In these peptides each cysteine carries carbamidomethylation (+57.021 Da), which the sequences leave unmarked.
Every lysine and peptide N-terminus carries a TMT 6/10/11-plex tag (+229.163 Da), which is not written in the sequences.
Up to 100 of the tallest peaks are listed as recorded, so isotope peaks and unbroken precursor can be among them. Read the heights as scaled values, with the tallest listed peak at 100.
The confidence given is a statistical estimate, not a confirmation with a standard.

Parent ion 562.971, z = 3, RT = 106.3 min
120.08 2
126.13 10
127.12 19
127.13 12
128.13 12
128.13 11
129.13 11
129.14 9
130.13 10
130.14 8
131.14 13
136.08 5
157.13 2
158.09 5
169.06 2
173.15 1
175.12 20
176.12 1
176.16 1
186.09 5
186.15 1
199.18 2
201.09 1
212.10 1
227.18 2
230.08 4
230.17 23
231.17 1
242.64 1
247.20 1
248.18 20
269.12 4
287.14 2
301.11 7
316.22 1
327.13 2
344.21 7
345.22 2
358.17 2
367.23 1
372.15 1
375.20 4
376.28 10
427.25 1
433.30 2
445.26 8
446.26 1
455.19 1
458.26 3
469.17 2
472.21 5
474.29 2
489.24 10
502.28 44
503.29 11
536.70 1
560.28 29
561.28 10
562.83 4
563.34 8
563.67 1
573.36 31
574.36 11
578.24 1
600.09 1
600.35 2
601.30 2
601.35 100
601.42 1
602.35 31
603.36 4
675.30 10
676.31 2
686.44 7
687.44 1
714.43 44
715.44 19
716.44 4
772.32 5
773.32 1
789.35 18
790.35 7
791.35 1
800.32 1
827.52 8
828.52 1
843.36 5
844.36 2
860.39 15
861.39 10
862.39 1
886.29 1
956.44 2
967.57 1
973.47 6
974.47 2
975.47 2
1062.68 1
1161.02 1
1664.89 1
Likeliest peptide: NTGVILANDANAER (99%)
Formula: C67[13C]4H120N21[15N]O25 | Bonds covered: 12 of 13 | Measured neutral mass: 1685.891 Da
Fragment ions: y1 175.12; y3 375.20; y4 489.24; y5 560.28; y6 675.30; y7 789.35; y8 860.39; y9 973.47; b1 344.21; b2 445.26; b3 502.28; b4 601.35; b5 714.43; b6 827.52; y1-NH3 158.09; y2-NH3 287.14; y3-NH3 358.17; y4-NH3 472.21; y7-NH3 772.32; y8-NH3 843.36; y9-NH3 956.44; b2-H2O 427.25; a1 316.22; a3 474.29; a4 573.36; a5 686.44; int AN 186.09; int IL-CO 199.18; int AE 201.09; int IL 227.18; int ND 230.08; int AND 301.11; int ANDA 372.15; intact tag 230.17; tag reporter 126.13; tag reporter 127.12; tag reporter 127.13; tag reporter 128.13; tag reporter 128.13; tag reporter 129.13; tag reporter 129.14; tag reporter 130.13; tag reporter 130.14; tag reporter 131.14; y1 M+1 176.12; intact tag M+1 231.17; b1 M+1 345.22; b2 M+1 446.26; b3 M+1 503.29; y5 M+1 561.28; a4 M+1 574.36; b4 M+1 602.35; b4 M+2 603.36; y6 M+1 676.31; a5 M+1 687.44; b5 M+1 715.44; b5 M+2 716.44; y7-NH3 M+1 773.32; y7 M+1 790.35; y7 M+2 791.35; b6 M+1 828.52; y8-NH3 M+1 844.36; y8 M+1 861.39; y8 M+2 862.39; y9 M+1 974.47; y9 M+2 975.47

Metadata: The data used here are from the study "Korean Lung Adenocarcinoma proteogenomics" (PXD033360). Sample origin: Homo sapiens. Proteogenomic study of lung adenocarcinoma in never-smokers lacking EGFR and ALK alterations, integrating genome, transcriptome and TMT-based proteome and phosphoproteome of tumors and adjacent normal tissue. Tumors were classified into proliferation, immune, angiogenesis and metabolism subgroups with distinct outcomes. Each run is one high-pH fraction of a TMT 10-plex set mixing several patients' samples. Recorded for this sample: material: lung tissue; clinical group: never-smoker lung adenocarcinoma without EGFR or ALK alteration; extract: tryptic peptides, high-pH reversed-phase fraction, global proteome; fraction: 6. Peptides were produced with trypsin as the protease. Acquisition details: instrument Q Exactive, fragmentation HCD.